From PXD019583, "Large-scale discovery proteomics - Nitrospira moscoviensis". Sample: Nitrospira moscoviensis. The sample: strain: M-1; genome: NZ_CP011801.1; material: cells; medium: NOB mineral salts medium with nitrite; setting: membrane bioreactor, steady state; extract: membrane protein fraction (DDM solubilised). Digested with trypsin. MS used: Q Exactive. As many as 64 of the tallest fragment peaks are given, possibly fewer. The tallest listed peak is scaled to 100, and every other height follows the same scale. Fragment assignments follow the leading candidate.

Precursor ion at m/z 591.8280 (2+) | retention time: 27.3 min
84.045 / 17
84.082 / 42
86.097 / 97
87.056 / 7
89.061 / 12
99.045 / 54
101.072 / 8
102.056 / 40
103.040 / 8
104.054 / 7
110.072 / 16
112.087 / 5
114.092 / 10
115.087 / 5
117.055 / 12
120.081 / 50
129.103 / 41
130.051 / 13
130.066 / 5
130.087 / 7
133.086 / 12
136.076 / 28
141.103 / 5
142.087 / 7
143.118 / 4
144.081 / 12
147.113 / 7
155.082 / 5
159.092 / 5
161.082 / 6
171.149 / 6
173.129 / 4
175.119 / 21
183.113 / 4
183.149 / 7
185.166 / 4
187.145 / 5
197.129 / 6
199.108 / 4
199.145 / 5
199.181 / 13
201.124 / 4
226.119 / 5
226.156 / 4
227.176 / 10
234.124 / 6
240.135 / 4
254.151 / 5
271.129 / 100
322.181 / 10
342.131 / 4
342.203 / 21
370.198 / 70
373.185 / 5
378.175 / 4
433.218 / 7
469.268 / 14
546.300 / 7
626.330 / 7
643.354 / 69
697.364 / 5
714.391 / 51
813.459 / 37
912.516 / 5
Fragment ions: 175.12: y1 +R, 546.30: y5, 643.35: y6 +P, 322.18: y6^2, 714.39: y7 +A, 813.46: y8 +V, 142.09: b1 +(+27.99)-I, 271.13: b2 +E, 370.20: b3 +V, 469.27: b4 +V, 373.19: y3-17, 626.33: y6-17, 697.36: y7-17, 114.09: a1, 342.20: a3, 155.08: int. PG, 171.15: int. VV-28, 199.15: int. VV, 226.12: int. APG, 254.15: int. PGV, 84.05: imm. E-18, 86.10: imm. L/I, 87.06: imm. N, 102.06: imm. E, 112.09: imm. R-17
ID: (+27.99)-IEVVAPGVNTR (prob. 0.90)
Mods: formylation on the N-terminus
Cleavages seen: 7 of 10
Protein's organism: Nitrospira moscoviensis
Order taken from the database: G7-T10